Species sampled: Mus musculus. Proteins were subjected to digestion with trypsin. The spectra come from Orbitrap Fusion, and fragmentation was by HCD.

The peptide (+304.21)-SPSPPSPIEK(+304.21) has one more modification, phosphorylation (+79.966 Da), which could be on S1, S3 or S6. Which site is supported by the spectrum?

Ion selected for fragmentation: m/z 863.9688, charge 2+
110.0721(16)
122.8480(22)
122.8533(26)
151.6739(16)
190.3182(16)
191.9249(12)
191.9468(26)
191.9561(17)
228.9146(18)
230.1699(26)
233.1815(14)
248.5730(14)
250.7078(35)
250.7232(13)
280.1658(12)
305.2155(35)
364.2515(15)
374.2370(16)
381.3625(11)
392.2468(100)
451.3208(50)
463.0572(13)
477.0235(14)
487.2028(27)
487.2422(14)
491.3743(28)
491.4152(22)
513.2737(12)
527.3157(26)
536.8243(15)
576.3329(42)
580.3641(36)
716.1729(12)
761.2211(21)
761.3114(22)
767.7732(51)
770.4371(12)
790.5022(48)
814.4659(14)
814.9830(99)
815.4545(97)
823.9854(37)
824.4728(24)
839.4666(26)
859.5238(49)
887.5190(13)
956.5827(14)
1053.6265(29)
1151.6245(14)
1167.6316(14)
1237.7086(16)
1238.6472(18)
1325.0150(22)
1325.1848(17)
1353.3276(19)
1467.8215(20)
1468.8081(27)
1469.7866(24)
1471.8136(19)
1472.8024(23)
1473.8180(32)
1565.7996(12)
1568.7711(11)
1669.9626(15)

S6 fits b3 at 576.3329 and b5 at 770.4371; the alternative, S3, fails to. There is a fit between b1 at 392.2468, b3 at 576.3329 and y8 at 1238.6472 and S6, and none between b1 at 392.2468, b3 at 576.3329 and y8 at 1238.6472 and S1. The residue carrying it is S6: (+304.21)-SPSPPS(+79.97)PIEK(+304.21).

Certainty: 0.99
Peak identities: 305.2155 (cleaved tag) | 364.2515 (a1) | 392.2468 (b1) | 451.3208 (y1) | 527.3157 (y7-98(2+)) | 576.3329 (b3) | 580.3641 (y2) | 770.4371 (b5) | 790.5022 (y4) | 814.9830 (parent-98(2+)) | 839.4666 (b6-98) | 859.5238 (y5-98) | 956.5827 (y6-98) | 1053.6265 (y7-98) | 1237.7086 (y9-98) | 1238.6472 (y8)